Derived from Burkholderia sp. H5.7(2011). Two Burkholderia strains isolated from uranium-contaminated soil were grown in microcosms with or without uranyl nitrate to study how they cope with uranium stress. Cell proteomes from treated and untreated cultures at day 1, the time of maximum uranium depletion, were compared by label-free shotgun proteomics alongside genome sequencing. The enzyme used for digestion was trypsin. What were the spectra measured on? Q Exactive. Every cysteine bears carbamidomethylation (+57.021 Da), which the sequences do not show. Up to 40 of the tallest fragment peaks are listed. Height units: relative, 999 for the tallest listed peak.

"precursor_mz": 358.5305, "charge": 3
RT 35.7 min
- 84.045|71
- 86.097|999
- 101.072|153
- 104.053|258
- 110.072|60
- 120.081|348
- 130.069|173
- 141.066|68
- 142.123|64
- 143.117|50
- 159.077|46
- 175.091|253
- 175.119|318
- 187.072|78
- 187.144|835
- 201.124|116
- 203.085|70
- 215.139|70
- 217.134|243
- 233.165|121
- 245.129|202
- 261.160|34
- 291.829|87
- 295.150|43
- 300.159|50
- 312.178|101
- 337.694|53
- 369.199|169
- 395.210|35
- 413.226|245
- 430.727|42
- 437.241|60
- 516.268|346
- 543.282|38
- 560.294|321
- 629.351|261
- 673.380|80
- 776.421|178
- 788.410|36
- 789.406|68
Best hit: TIADIFTHR, high, 99%
Monoisotopic mass: 1072.5665 Da | Precursor error: +2.9 ppm | Backbone bonds with an ion: 7 of 8 | Order not fixed by the main ion series: T1-I2
Fragment matches:
- 84.045|71 (?)
- 86.097|999 (L/I immonium)
- 101.072|153 (?)
- 104.053|258 (?)
- 110.072|60 (H immonium)
- 120.081|348 (F immonium)
- 130.069|173 (?)
- 141.066|68 (?)
- 142.123|64 (?)
- 143.117|50 (?)
- 159.077|46 (internal-AD-CO)
- 175.091|253 (?)
- 175.119|318 (y1)
- 187.072|78 (internal-AD)
- 187.144|835 (a2)
- 201.124|116 (?)
- 203.085|70 (?)
- 215.139|70 (b2)
- 217.134|243 (?)
- 233.165|121 (internal-IF-CO)
- 245.129|202 (?)
- 261.160|34 (internal-IF)
- 291.829|87 (?)
- 295.150|43 (y2-NH3)
- 300.159|50 (?)
- 312.178|101 (y2)
- 337.694|53 (?)
- 369.199|169 (?)
- 395.210|35 (?)
- 413.226|245 (y3)
- 430.727|42 (?)
- 437.241|60 (?)
- 516.268|346 (?)
- 543.282|38 (?)
- 560.294|321 (y4)
- 629.351|261 (?)
- 673.380|80 (y5)
- 776.421|178 (?)
- 788.410|36 (y6)
- 789.406|68 (?)
Probable second peptide in the scan: MAPFIFGHR, charge 3, m/z 359.19; its peaks: b2 (203.085), y3 (369.199), y4 (516.268), y5 (629.351), y6 (776.421)